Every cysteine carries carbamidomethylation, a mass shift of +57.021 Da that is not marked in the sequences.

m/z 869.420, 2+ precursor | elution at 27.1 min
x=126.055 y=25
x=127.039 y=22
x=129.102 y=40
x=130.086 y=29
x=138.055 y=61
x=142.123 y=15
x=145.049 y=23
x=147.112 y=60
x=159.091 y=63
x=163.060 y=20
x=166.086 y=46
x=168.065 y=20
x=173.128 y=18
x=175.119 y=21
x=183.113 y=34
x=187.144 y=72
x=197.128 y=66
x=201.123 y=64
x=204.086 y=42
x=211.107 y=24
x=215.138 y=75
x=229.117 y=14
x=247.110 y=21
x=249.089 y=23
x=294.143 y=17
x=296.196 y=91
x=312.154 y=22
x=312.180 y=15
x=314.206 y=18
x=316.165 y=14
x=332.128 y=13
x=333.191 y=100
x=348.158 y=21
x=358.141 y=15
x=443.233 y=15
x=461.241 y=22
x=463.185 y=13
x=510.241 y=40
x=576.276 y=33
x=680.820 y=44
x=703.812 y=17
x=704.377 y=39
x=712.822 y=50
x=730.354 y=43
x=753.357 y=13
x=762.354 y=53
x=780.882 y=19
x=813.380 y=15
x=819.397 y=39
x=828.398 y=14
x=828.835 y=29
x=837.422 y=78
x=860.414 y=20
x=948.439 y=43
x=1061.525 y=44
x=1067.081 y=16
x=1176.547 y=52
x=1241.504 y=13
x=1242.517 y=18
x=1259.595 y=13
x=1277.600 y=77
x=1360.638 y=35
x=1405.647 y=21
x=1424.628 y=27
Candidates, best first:
* LTVM[+15.9949]TDLEDKNEWK (almost certain)
Chemical formula: C75H120N18O27S | Theoretical neutral mass: 1736.8291 Da | Bond coverage: 11 of 13 | Organism: Homo sapiens | Measured neutral mass: 1736.825 Da | Order not fixed by the main ion series: L1-T2, N11-E12
Labelled peaks: 129.10 (y1-H2O); 130.09 (y1-NH3); 147.11 (y1); 159.09 (W immonium); 173.13 (int TV-CO); 183.11 (int TV-H2O); 187.14 (a2); 197.13 (b2-H2O); 201.12 (int TV); 215.14 (b2); 229.12 (int DL); 247.11 (int VM[+15.9949]); 249.09 (int M[+15.9949]T); 296.20 (b3-H2O); 314.21 (b3); 316.17 (y2-NH3); 333.19 (y2); 348.16 (int TVM[+15.9949]); 443.23 (b4-H2O); 461.24 (b4); 463.19 (int VM[+15.9949]TD); 576.28 (y4); 680.82 (y11-CH4SO 2+); 703.81 (y11-H2O 2+); 704.38 (y5); 712.82 (y11 2+); 730.35 (y12-CH4SO 2+); 762.35 (y12 2+); 819.40 (y6); 837.42 (prec-CH4SO 2+); 860.41 (prec-H2O 2+); 948.44 (y7); 1061.53 (y8); 1176.55 (y9); 1277.60 (y10); 1360.64 (y11-CH4SO); 1405.65 (b12); 1424.63 (y11)

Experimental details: Taxonomy: Homo sapiens. Experimental condition: material: urine; clinical group: healthy; extract: protein fraction (ultrafiltration retentate, digested); fraction: fraction 6; method: LC-MS/MS, Q Exactive. The technique used to fragment the peptides was HCD.